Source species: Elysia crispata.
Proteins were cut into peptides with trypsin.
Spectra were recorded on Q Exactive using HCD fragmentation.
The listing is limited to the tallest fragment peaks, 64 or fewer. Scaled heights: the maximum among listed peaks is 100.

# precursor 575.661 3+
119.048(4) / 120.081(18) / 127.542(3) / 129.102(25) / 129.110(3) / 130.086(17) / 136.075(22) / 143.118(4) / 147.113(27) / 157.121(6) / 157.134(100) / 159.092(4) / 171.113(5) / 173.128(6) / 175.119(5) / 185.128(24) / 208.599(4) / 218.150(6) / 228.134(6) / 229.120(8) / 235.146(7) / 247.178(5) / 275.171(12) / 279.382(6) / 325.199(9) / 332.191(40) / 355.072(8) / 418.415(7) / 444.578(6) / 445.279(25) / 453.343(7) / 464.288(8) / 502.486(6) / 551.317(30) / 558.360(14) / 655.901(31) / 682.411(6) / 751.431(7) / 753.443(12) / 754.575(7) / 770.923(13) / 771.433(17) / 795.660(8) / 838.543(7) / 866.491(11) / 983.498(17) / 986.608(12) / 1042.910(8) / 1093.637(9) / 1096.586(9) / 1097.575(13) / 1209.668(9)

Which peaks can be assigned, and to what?
157.134 -> a2, 332.191 -> y4, 655.901 -> y13^2, 147.113 -> y1, 129.102 -> y1-H2O, 445.279 -> y5, 185.128 -> b2, 120.081 -> Imm-F, 983.498 -> b9, 130.086 -> y1-NH3, 558.360 -> y6, 770.923 -> y15^2, 275.171 -> y3, 986.608 -> y10, 325.199 -> PAR internal, 1096.586 -> b10, 229.120 -> LD internal, 218.150 -> y2, 228.134 -> LGG internal, 171.113 -> LG internal, 143.118 -> LG-CO internal

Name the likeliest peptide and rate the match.
ALDDPARPFLAILGGAK
Chance of being right: 0.99
Alternative assignments: -

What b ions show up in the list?
b2, b9 and b10.

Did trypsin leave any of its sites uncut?
No.

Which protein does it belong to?
Phosphoglycerate kinase (RRG08_041089, A0AAE0Y4H2), residues 214 to 230.

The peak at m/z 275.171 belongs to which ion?
m/z 275.171 corresponds to y3, i.e. the last 3 residues (GAK), charge 1+.